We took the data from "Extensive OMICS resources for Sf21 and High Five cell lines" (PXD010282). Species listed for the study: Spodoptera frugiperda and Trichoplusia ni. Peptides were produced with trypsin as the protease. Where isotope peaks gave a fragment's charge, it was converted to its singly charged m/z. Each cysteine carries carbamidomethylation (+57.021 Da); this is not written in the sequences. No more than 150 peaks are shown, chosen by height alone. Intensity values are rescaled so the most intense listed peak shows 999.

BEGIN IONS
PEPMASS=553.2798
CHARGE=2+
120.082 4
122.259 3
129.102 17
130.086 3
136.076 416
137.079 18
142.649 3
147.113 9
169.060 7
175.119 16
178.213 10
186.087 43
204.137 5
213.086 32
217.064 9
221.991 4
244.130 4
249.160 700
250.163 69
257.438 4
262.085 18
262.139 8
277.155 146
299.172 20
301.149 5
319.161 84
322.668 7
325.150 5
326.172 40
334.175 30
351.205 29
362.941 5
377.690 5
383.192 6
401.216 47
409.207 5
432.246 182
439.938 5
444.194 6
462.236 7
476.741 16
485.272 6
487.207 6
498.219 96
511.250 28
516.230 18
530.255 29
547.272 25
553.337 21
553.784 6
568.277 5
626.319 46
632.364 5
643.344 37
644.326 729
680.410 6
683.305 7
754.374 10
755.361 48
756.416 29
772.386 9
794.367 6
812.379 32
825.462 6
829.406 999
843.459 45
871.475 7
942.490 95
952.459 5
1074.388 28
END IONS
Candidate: YIGQPDLGDK
Est. probability: 99%
Lower-ranked matches: none found
PTMs: none; Theoretical neutral mass: 1104.5451 Da; Explained intensity: 89%; Measured neutral mass: 1104.545 Da; Stretches of unproven order: none
Peak labels:
129.102,y1-H2O
130.086,y1-NH3
136.076,Y immonium
137.079,Y immonium M+1
147.113,y1
186.087,int(GQ)
213.086,int(PD)
244.130,y2-H2O
249.160,a2
250.163,a2 M+1
262.139,y2
277.155,b2
299.172,int(IGQ)
301.149,y3-H2O
319.161,y3
322.668,y6^2
326.172,int(PDL)
334.175,b3
377.690,y7-H2O^2
383.192,int(PDLG)
432.246,y4
462.236,b4
498.219,int(PDLGD)
547.272,y5
626.319,y6-H2O
644.326,y6
754.374,y7-H2O
755.361,y7-NH3
772.386,y7
812.379,y8-NH3
829.406,y8
942.490,y9